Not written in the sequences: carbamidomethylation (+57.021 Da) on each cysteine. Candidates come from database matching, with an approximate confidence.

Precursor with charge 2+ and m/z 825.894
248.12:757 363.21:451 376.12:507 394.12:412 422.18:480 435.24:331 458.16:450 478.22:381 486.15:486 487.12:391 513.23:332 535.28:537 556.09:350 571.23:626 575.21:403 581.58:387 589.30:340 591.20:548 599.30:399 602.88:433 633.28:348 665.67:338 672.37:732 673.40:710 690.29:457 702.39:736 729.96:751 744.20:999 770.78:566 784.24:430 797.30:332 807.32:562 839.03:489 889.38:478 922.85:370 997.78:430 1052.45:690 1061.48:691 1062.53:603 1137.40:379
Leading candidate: SNM(+15.99)HIYAQVIDDTK
Confidence: very strong
Molecular formula: C70H111N19O25S
Theoretical neutral mass: 1649.7719 Da
From protein: Large ribosomal subunit protein uL18 (rplR, Q110C2)
Location: 34-47
Taxon: Trichodesmium erythraeum
Order not fixed by the main ion series: S1-H4, A7-Q8, T13-K14
Annotated peaks:
248.12 → y2 +TK
363.21 → y3 +D
478.22 → y4 +D
591.20 → y5 +I
690.29 → y6 +V
889.38 → y8 +AQ
1052.45 → y9 +Y
486.15 → b4
599.30 → b5 +I
744.20 → b6-H2O

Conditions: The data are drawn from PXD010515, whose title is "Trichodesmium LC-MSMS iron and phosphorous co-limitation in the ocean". The material is from Trichodesmium erythraeum IMS101. Conditions of this sample: strain: IMS101. The protease here was trypsin. Instrument | Orbitrap Fusion. Expect fragment mass errors of up to 0.5 m/z.